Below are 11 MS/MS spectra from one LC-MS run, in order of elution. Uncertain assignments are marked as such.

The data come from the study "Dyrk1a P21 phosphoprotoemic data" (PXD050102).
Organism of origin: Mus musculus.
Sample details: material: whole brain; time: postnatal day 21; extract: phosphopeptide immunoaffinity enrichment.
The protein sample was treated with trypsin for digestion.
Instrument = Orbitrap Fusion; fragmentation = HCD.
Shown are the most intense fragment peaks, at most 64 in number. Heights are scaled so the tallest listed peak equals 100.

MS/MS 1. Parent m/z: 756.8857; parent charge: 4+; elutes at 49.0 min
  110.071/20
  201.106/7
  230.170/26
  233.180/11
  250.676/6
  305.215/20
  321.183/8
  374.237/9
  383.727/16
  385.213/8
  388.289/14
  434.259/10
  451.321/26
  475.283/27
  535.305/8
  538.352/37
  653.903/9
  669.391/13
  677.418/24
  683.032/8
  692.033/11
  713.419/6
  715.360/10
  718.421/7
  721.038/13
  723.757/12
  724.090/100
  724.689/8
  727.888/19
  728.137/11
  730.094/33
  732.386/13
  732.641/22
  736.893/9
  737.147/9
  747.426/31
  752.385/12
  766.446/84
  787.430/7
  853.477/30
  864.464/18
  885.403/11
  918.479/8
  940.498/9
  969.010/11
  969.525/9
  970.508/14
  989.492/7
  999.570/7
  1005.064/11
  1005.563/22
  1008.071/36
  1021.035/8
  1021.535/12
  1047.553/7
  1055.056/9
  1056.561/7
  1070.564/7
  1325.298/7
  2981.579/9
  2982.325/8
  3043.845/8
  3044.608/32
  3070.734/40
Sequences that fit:
  (tmtpro)-S(ph)TPSQVTSEEK(tmtpro)DGHSPMSK(tmtpro) - 55%
  (tmtpro)-ST(ph)PSQVTSEEK(tmtpro)DGHSPMSK(tmtpro) - 35%
The peaks do not settle the modification site.
Annotated peaks (best match):
* 110.071 = imm(H)
* 305.215 = cleaved tag
* 383.727 = y_4++
* 451.321 = y_1
* 475.283 = b_2-H3PO4
* 538.352 = y_2
* 669.391 = y_3
* 724.689 = b_14+++
* 732.386 = p-H3PO4++++
* 732.641 = p-H3PO4++++ iso1
* 752.385 = p-H2O++++
* 766.446 = y_4
* 787.430 = b_5-H3PO4
* 853.477 = y_5
* 885.403 = b_5
* 918.479 = y_11-NH3++
* 940.498 = b_12-H3PO4++
* 969.010 = b_13-H3PO4++
* 970.508 = y_12++
* 989.492 = b_12++
* 1021.035 = y_13++
* 1021.535 = y_13++ iso1
* 1047.553 = y_7
* 1070.564 = y_14++

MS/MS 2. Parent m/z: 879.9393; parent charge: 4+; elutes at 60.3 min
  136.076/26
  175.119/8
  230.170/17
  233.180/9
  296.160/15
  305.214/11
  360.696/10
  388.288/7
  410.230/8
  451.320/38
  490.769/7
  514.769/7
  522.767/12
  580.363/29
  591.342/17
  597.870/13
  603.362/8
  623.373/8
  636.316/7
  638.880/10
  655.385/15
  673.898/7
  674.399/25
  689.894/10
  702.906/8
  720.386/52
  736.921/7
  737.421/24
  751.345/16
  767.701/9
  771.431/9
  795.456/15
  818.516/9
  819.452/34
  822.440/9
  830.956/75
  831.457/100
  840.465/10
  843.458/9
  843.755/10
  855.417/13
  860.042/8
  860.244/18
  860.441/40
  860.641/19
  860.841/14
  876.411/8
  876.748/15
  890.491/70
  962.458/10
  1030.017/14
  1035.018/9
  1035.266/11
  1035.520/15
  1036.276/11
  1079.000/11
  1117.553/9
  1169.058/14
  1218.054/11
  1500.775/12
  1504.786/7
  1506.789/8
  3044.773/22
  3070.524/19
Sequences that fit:
  (tmtpro)-GTQEVAPPTPLTPTSHTANTS(ph)PRPVSGM(ox)ER - 25%
  (tmtpro)-GTQEVAPPTPLT(ph)PTSHTANTSPRPVSGM(ox)ER - 15%
  (tmtpro)-GTQEVAPPTPLTPTS(ph)HTANTSPRPVSGM(ox)ER - 5%
The peaks do not settle the modification site.
Annotated peaks (best match):
* 175.119 = y_1
* 305.214 = cleaved tag
* 490.769 = y_9-CH4SO++
* 522.767 = y_9++
* 591.342 = b_3
* 720.386 = b_4
* 819.452 = b_5
* 876.411 = y_24+++
* 876.748 = y_24+++ iso1
* 890.491 = b_6
* 1117.553 = y_21-H3PO4++

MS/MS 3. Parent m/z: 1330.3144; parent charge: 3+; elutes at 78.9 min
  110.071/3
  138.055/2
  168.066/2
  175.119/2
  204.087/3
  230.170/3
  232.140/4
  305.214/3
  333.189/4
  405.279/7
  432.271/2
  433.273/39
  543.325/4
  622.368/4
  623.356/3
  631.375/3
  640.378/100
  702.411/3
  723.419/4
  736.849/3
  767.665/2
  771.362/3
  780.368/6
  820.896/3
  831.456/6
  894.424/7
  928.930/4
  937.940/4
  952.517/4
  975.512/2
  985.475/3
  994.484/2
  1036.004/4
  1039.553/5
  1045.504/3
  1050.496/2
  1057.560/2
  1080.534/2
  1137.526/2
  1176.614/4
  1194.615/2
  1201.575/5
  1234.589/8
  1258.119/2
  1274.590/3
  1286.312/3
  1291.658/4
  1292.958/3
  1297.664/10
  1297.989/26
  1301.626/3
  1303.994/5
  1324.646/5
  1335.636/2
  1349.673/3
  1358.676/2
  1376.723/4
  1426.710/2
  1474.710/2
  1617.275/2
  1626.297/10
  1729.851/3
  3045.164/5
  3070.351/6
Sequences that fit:
  (tmtpro)-QPTAEGSGSDTHSVESLTAQNLSLHSGTAT(ph)PPLTGR - 95%
Formula: C157[13C]7H268N47[15N]2O64P
Share of listed intensity explained: 87%
Bond coverage: 24 of 35
Annotated peaks:
* 110.071 = imm(H)
* 175.119 = y_1
* 232.140 = y_2
* 305.214 = cleaved tag
* 333.189 = y_3
* 405.279 = a_1
* 433.273 = b_1
* 543.325 = y_5
* 622.368 = y_6-H2O
* 623.356 = y_6-NH3
* 631.375 = b_3
* 640.378 = y_6
* 702.411 = b_4
* 723.419 = y_7-H3PO4
* 736.849 = b_12++
* 771.362 = b_13-H2O++
* 780.368 = b_13++
* 820.896 = b_14-H2O++
* 831.456 = b_5
* 894.424 = b_15++
* 928.930 = b_16-H2O++
* 937.940 = b_16++
* 952.517 = y_10-H3PO4
* 975.512 = b_7
* 985.475 = b_17-H2O++
* 994.484 = b_17++
* 1036.004 = b_18-H2O++
* 1039.553 = y_11-H3PO4
* 1050.496 = y_10
* 1080.534 = b_19++
* 1137.526 = y_11
* 1176.614 = y_12-H3PO4
* 1201.575 = b_21++
* 1234.589 = b_10
* 1258.119 = b_22++
* 1274.590 = y_12
* 1297.664 = p-H3PO4+++
* 1297.989 = p-H3PO4+++ iso1
* 1301.626 = b_23++
* 1324.646 = p-NH3+++
* 1335.636 = b_11
* 1349.673 = b_24-NH3++
* 1376.723 = y_14-H3PO4
* 1426.710 = b_25++
* 1474.710 = y_14
* 1626.297 = b_30-H3PO4++
* 1729.851 = y_35-H3PO4++

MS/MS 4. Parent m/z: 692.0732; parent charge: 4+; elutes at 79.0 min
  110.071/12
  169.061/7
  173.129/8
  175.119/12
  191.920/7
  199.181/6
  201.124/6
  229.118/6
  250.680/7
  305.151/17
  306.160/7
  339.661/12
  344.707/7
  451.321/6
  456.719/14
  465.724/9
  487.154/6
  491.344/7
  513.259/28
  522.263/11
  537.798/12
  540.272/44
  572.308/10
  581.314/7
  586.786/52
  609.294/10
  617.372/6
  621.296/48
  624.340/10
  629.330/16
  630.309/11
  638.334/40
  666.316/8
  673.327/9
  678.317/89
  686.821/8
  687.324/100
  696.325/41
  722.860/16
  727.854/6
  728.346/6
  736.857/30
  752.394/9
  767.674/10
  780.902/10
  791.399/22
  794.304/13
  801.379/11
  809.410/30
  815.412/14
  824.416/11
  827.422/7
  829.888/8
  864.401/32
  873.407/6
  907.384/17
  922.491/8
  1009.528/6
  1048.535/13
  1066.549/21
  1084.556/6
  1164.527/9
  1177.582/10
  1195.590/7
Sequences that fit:
  (tmtpro)-RS(ph)SAGSLESNVEGSIISS(ph)PHMR - 50%
  (tmtpro)-RSS(ph)AGSLESNVEGSIISS(ph)PHMR - 45%
  (tmtpro)-RSSAGS(ph)LESNVEGSIISS(ph)PHMR - 5%
The peaks do not settle the modification site.
Annotated peaks (best match):
* 110.071 = imm(H)
* 173.129 = internal SL-CO
* 175.119 = y_1
* 201.124 = internal SL
* 229.118 = internal VE
* 305.151 = y_5-H3PO4++
* 306.160 = y_2
* 344.707 = b_4-H3PO4++
* 456.719 = b_6-H2O++
* 465.724 = b_6++
* 513.259 = b_7-H2O++
* 522.263 = b_7++
* 537.798 = b_8-H3PO4++
* 540.272 = y_4
* 581.314 = b_9-H3PO4++
* 586.786 = b_8++
* 609.294 = y_5-H3PO4
* 617.372 = b_3-H3PO4
* 621.296 = b_9-H2O++
* 630.309 = b_9++
* 638.334 = b_10-H3PO4++
* 678.317 = b_10-H2O++
* 687.324 = b_10++
* 696.325 = y_6-H3PO4
* 727.854 = b_11-H2O++
* 728.346 = b_11-NH3++
* 736.857 = b_11++
* 752.394 = b_12-H3PO4++
* 780.902 = b_13-H3PO4++
* 794.304 = y_6
* 801.379 = b_12++
* 809.410 = y_7-H3PO4
* 824.416 = b_14-H3PO4++
* 829.888 = b_13++
* 873.407 = b_14++
* 907.384 = y_7
* 922.491 = y_8-H3PO4
* 1009.528 = y_9-H3PO4
* 1066.549 = y_10-H3PO4
* 1164.527 = y_10
* 1195.590 = y_11-H3PO4

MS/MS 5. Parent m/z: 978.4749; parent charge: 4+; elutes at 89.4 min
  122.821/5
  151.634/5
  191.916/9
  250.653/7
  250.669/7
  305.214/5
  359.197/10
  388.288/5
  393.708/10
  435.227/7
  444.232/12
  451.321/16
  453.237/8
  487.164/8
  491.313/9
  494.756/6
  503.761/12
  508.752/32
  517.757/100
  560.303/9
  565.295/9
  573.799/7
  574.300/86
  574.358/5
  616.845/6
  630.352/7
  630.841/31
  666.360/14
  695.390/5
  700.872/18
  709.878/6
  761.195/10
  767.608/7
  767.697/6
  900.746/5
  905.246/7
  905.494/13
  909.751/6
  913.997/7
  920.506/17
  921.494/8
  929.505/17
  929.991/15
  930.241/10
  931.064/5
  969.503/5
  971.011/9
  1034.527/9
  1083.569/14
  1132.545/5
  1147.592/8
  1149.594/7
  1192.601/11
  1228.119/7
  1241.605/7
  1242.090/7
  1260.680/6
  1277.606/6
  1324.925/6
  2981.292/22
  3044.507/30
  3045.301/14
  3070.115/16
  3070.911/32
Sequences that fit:
  (tmtpro)-STHSSTELLASMGS(ph)VDETK(tmtpro)ENGS(ph)VEDK(tmtpro) - 60%
  (tmtpro)-STHSSTELLAS(ph)MGSVDETK(tmtpro)ENGS(ph)VEDK(tmtpro) - 30%
The peaks do not settle the modification site.
Annotated peaks (best match):
* 305.214 = cleaved tag
* 359.197 = b_4++
* 393.708 = b_5-H2O++
* 444.232 = b_6-H2O++
* 451.321 = y_1
* 453.237 = b_6++
* 508.752 = b_7-H2O++
* 517.757 = b_7++
* 565.295 = y_9+++
* 574.300 = b_8++
* 630.352 = b_3
* 630.841 = b_9++
* 666.360 = b_10++
* 695.390 = y_3
* 700.872 = b_11-H2O++
* 709.878 = b_11++
* 920.506 = y_6-H3PO4
* 971.011 = y_12-H3PO4++
* 1132.545 = y_15-H3PO4++
* 1147.592 = b_8
* 1260.680 = b_9

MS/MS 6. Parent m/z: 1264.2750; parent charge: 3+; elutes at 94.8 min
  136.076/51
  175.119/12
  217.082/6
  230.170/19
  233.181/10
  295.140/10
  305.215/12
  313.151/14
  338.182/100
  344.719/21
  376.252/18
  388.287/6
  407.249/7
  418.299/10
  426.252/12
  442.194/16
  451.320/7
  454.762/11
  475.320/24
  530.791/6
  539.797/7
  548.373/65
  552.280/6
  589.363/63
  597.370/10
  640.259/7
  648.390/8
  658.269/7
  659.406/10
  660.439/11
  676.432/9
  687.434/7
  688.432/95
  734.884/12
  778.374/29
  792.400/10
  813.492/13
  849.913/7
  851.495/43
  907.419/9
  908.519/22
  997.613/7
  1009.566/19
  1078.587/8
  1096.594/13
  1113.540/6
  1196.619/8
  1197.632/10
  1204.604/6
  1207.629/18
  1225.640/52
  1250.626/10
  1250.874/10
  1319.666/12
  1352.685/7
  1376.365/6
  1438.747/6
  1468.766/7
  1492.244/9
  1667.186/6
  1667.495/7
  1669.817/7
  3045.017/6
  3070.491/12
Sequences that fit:
  (tmtpro)-LTESM(ox)TNVLEGDSM(ox)DQDVES(ph)PVAIHQPK(tmtpro) - 65%
  (tmtpro)-LTESM(ox)TNVLEGDS(ph)M(ox)DQDVESPVAIHQPK(tmtpro) - 20%
The peaks do not settle the modification site.
Annotated peaks (best match):
* 305.215 = cleaved tag
* 407.249 = y_4++
* 418.299 = b_1
* 451.320 = y_1
* 548.373 = y_2
* 597.370 = y_8++
* 648.390 = b_3
* 659.406 = y_3-NH3
* 676.432 = y_3
* 813.492 = y_4
* 997.613 = y_6
* 1196.619 = b_8
* 1197.632 = b_8 iso1
* 1438.747 = b_10

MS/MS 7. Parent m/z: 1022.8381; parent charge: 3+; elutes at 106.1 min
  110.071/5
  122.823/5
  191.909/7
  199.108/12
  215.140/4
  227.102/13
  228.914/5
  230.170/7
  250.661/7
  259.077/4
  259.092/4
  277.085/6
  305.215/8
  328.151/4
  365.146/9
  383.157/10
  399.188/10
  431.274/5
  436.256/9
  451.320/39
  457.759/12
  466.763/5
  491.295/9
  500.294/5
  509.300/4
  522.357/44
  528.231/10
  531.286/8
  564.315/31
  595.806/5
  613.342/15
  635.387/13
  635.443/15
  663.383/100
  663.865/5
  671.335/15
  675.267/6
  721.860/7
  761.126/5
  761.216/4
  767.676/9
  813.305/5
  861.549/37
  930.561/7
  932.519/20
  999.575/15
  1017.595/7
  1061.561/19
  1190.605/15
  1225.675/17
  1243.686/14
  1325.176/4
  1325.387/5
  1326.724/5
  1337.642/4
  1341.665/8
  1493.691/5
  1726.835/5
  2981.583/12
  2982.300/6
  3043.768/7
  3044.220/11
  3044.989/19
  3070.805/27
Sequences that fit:
  (tmtpro)-MQVPTAEEM(ox)SSLTPESS(ph)PELAK(tmtpro) - 95%
Formula: C115[13C]14H215N26[15N]4O48PS2
Share of listed intensity explained: 60%
Bond coverage: 13 of 21
Annotated peaks:
* 199.108 = internal PT
* 215.140 = internal LT
* 227.102 = internal PE
* 259.077 = internal EM(ox)-H2O
* 259.092 = internal EE
* 277.085 = internal EM(ox)
* 305.215 = cleaved tag
* 328.151 = internal TPE
* 399.188 = internal PTAE
* 431.274 = y_5++
* 436.256 = b_1
* 451.320 = y_1
* 509.300 = y_7-H3PO4++
* 522.357 = y_2
* 528.231 = internal PTAEE
* 564.315 = b_2
* 635.387 = a_3
* 635.443 = y_3
* 663.383 = b_3
* 671.335 = y_9++
* 675.267 = internal PTAEEM(ox)
* 721.860 = y_10++
* 930.561 = y_6-H3PO4
* 932.519 = b_6
* 1017.595 = y_7-H3PO4
* 1061.561 = b_7
* 1190.605 = b_8
* 1243.686 = y_9-H3PO4
* 1337.642 = b_9
* 1341.665 = y_9
* 1493.691 = b_11-H2O

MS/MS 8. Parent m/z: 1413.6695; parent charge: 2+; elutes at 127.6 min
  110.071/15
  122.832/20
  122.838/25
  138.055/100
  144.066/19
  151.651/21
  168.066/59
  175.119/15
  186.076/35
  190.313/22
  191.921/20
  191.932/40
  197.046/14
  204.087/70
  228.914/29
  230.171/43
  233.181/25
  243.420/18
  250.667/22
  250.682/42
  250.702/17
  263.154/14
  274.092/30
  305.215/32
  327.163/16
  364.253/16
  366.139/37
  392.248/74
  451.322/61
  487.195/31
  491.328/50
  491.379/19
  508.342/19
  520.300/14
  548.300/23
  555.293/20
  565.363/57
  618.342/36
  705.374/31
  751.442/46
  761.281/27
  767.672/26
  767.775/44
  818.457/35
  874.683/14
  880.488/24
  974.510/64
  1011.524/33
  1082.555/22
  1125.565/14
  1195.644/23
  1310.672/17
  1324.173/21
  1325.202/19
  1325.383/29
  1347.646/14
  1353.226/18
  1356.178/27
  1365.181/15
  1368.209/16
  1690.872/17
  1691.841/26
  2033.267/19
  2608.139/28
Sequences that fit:
  (tmtpro)-SPESLSS(ph)PAM(ox)EDLAMEWGGK(tmtpro) - 70%
  (tmtpro)-SPESLS(ph)SPAM(ox)EDLAMEWGGK(tmtpro) - 30%
The peaks do not settle the modification site.
Annotated peaks (best match):
* 305.215 = cleaved tag
* 364.253 = a_1
* 392.248 = b_1
* 451.322 = y_1
* 508.342 = y_2
* 565.363 = y_3
* 618.342 = b_3
* 705.374 = b_4
* 751.442 = y_4
* 818.457 = b_5
* 880.488 = y_5
* 974.510 = b_7-H3PO4
* 1011.524 = y_6
* 1082.555 = y_7
* 1195.644 = y_8
* 1310.672 = y_9

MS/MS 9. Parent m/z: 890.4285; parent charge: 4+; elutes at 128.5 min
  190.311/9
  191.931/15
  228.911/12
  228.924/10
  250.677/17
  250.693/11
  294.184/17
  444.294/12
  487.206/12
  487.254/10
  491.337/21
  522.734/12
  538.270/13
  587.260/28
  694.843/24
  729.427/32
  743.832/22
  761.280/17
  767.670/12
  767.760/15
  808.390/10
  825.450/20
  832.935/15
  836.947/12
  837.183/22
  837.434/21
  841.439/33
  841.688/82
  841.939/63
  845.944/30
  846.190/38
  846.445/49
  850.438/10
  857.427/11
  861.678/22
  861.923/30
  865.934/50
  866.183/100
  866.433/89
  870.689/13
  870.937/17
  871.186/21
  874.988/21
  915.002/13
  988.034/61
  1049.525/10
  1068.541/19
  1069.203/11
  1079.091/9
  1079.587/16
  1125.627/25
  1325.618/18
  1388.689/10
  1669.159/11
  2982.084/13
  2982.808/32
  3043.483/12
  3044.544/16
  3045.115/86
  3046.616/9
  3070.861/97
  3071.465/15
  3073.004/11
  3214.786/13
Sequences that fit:
  (tmtpro)-RGS(ph)MNNEMLS(ph)PEVGPVRDPLADGVEVLGR - 90%
Formula: C137[13C]7H243N41[15N]2O53P2S2
Share of listed intensity explained: 33%
Bond coverage: 8 of 28
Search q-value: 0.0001
Annotated peaks:
* 294.184 = b_3-H3PO4++
* 444.294 = y_4
* 522.734 = b_6++
* 538.270 = b_7-H3PO4++
* 587.260 = b_7++
* 729.427 = y_7
* 743.832 = b_10-H3PO4++
* 825.450 = y_16++
* 865.934 = p-H3PO4++++
* 866.183 = p-H3PO4++++ iso1
* 866.433 = p-H3PO4++++ iso2
* 874.988 = y_17++
* 988.034 = y_19++
* 1079.091 = y_21-H3PO4++
* 1079.587 = y_21-H3PO4++ iso1
* 1125.627 = y_11
* 1388.689 = y_26-H3PO4++

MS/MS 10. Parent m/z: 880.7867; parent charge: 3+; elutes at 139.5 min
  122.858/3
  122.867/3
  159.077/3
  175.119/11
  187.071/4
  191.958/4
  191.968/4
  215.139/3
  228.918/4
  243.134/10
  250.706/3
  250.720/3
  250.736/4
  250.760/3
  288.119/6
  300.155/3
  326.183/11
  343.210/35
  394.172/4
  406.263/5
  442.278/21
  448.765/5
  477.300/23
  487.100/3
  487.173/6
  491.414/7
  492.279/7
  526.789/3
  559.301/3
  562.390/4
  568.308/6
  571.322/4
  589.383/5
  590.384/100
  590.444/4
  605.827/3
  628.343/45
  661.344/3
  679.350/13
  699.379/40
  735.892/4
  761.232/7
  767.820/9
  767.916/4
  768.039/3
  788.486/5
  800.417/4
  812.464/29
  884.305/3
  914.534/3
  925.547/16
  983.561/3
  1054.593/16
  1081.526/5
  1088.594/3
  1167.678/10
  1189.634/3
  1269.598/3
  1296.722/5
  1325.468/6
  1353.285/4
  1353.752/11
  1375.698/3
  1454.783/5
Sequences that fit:
  (tmtpro)-TALPTS(ph)GSSTGELELLAGEVPAR - 85%
  (tmtpro)-TALPTSGS(ph)STGELELLAGEVPAR - 5%
The peaks do not settle the modification site.
Formula: C104[13C]7H188N27[15N]2O42P
Share of listed intensity explained: 75%
Bond coverage: 17 of 22
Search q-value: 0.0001
Annotated peaks (best match):
* 159.077 = internal TG
* 175.119 = y_1
* 187.071 = internal GE
* 215.139 = internal EL-CO
* 243.134 = internal EL
* 288.119 = internal TGE
* 300.155 = internal GEL
* 326.183 = y_3-NH3
* 343.210 = y_3
* 406.263 = b_1
* 442.278 = y_4
* 477.300 = b_2
* 562.390 = a_3
* 571.322 = y_5
* 590.384 = b_3
* 628.343 = y_6
* 699.379 = y_7
* 788.486 = b_5
* 812.464 = y_8
* 914.534 = b_7-H3PO4
* 925.547 = y_9
* 1054.593 = y_10
* 1081.526 = b_8-H2O
* 1088.594 = b_9-H3PO4
* 1167.678 = y_11
* 1189.634 = b_10-H3PO4
* 1269.598 = b_10-H2O
* 1296.722 = y_12
* 1353.752 = y_13
* 1375.698 = b_12-H3PO4
* 1454.783 = y_14

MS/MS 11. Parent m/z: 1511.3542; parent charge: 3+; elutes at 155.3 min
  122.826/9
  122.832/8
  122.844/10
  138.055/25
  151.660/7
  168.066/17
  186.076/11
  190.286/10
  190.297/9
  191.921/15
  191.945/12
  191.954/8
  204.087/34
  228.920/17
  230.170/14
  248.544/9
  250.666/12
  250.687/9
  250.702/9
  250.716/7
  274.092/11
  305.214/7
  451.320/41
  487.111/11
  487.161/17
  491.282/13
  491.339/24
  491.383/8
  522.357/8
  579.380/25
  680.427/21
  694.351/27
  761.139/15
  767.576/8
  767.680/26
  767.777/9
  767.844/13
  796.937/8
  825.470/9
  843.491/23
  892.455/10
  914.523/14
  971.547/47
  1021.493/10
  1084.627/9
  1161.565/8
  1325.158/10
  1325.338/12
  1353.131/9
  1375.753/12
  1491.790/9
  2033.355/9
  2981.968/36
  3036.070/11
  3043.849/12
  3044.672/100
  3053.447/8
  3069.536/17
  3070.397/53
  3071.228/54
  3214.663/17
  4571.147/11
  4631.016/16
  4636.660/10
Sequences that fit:
  (tmtpro)-NM(ox)QPTES(ph)ADSLVEYGEGDQSIFNEDGSFIGAYTGAK(tmtpro) - 45%
  (tmtpro)-NM(ox)QPTESADS(ph)LVEYGEGDQSIFNEDGSFIGAYTGAK(tmtpro) - 30%
  (tmtpro)-NM(ox)QPTESADSLVEYGEGDQS(ph)IFNEDGSFIGAYTGAK(tmtpro) - 10%
The peaks do not settle the modification site.
Annotated peaks (best match):
* 305.214 = cleaved tag
* 451.320 = y_1
* 522.357 = y_2
* 579.380 = y_3
* 680.427 = y_4
* 694.351 = b_3
* 825.470 = y_5-H2O
* 843.491 = y_5
* 892.455 = b_5
* 914.523 = y_6
* 971.547 = y_7
* 1021.493 = b_6
* 1084.627 = y_8
* 1375.753 = y_11
* 3053.447 = y_26-H2O